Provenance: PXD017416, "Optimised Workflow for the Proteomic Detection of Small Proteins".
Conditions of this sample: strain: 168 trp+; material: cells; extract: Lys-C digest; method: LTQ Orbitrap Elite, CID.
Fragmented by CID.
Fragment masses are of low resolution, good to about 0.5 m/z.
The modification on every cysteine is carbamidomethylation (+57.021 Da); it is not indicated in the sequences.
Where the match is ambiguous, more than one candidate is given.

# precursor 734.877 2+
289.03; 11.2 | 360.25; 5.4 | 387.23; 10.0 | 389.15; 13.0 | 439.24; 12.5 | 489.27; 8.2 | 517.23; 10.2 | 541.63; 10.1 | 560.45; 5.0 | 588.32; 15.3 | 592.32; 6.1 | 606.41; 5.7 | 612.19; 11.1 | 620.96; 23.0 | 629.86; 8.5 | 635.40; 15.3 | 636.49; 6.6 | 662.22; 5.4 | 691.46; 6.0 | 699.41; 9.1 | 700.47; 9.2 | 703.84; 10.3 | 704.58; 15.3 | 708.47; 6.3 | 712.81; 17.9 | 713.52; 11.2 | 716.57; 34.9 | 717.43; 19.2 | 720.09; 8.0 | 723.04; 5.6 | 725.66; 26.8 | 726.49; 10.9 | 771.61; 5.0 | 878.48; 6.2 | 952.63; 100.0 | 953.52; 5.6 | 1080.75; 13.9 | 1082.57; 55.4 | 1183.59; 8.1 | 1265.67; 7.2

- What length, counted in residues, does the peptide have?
  Residues: 13.

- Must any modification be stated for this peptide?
  None.

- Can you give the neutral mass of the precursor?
  1467.739 Da = 2 × (m/z − 1.00728).

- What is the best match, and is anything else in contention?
    DLCQPEPLAQIGK, confident, 99%

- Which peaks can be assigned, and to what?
  389.15 b3, 489.27 a4, 517.23 b4, 620.96 y11(2+), 708.47 y7-18, 952.63 y9, 953.52 b8, 1080.75 y10, 1265.67 b11

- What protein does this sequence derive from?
  Dimodular nonribosomal peptide synthase (dhbF, P45745), residues 2355 to 2367.